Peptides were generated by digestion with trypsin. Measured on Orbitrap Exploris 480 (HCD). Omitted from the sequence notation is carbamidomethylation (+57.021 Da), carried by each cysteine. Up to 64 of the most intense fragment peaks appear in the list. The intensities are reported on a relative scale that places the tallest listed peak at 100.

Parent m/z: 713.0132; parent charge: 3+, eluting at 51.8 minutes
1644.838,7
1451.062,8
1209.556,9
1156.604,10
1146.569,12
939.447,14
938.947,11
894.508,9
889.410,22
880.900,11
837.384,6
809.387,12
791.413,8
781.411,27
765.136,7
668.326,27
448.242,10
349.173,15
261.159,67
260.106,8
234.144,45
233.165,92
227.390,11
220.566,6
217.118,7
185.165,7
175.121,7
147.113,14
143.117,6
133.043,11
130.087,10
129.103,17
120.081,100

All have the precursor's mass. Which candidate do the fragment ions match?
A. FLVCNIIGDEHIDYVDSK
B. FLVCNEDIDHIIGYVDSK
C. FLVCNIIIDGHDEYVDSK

FLVCNEDIDHIIGYVDSK, choice B. The matched b and y ions number 8 for A, 12 for B and 8 for C.

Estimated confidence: 99%
Assignments: {"y1": 147.113, "y2": 234.144, "y3": 349.173, "y4": 448.242, "y6": 668.326, "y7": 781.411, "y8": 894.508, "y10": 1146.569, "y14(2+)": 809.387, "y15(2+)": 889.410, "y16(2+)": 938.947, "b2": 261.159, "y1-18": 129.103, "y1-17": 130.087, "y2-17": 217.118, "y15-17(2+)": 880.900, "a2": 233.165, "internal VC": 260.106, "F immonium": 120.081, "C(cam) immonium": 133.043, "y16(2+) isotope": 939.447}